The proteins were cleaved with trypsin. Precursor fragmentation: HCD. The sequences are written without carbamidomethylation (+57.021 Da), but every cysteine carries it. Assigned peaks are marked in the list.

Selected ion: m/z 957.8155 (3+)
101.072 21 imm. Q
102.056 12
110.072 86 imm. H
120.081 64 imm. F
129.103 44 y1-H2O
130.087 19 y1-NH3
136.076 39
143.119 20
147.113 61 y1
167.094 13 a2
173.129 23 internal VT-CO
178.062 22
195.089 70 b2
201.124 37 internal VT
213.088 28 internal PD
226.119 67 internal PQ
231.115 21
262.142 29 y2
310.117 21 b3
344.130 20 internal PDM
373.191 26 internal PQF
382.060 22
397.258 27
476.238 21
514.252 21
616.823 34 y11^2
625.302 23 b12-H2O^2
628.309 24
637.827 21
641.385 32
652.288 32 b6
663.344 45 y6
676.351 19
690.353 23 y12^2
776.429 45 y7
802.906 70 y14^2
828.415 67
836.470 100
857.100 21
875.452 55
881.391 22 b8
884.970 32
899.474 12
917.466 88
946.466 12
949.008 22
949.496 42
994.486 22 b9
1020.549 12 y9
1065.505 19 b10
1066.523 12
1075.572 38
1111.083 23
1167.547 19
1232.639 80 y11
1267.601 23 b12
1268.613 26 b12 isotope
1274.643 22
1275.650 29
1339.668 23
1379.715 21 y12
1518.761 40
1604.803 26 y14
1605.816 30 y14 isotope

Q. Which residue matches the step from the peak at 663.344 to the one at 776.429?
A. That is a gap of 113.085, so it matches leucine or isoleucine (L/I) (residue mass 113.084).

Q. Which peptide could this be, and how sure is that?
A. GHN[Deamidated]GWVTQIATTPQFPDMILSASRDK [0.99]

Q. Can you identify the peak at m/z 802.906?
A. The ion y14^2 accounts for m/z 802.906: the last 14 residues (PQFPDMILSASRDK), charge 2+.

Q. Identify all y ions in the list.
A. y1, y2, y6, y7, y9, y11, y12 and y14.